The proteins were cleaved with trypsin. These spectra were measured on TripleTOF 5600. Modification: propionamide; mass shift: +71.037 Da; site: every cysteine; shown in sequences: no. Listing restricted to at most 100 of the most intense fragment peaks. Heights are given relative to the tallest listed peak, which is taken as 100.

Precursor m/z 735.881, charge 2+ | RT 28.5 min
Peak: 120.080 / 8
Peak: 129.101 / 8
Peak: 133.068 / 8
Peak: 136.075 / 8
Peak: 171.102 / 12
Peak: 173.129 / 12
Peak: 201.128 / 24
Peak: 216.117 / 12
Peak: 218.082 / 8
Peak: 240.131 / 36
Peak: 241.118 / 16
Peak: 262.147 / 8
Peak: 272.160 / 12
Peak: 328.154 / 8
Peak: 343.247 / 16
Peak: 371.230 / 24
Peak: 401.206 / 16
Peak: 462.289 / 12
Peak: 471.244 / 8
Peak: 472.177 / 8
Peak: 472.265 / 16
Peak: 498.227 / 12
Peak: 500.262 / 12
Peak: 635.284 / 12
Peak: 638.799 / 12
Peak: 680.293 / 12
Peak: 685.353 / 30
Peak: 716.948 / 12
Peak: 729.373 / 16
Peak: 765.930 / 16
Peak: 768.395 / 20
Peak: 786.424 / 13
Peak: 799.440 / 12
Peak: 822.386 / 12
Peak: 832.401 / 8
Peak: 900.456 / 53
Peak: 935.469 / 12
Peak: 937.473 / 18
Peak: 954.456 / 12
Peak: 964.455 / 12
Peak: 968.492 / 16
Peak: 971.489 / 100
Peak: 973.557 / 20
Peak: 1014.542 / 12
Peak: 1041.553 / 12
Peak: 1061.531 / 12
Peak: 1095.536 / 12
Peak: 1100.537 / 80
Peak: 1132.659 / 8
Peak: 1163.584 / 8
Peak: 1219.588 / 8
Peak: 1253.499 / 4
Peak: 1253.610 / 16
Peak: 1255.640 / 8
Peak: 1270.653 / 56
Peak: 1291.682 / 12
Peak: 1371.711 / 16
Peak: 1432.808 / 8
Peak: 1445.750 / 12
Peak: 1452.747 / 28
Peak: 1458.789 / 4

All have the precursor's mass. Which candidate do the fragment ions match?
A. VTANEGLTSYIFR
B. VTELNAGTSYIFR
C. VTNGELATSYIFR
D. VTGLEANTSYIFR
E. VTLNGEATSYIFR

D, namely VTGLEANTSYIFR. Ion types: b and y; matched: 5 for A, 4 for B, 4 for C, 9 for D and 4 for E.

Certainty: 99%
Fragment assignments:
mz,ion
971.489,y8
1100.537,y9
1270.653,y11
900.456,y7
240.131,b3-H2O
685.353,b7
371.230,b4
768.395,b8-H2O
1253.610,y11-NH3
401.206,internal-TGLE
1371.711,y12
786.424,y6
173.129,a2
272.160,internal-TGL
500.262,b5
954.456,y8-NH3
120.080,imm(F)
136.075,imm(Y)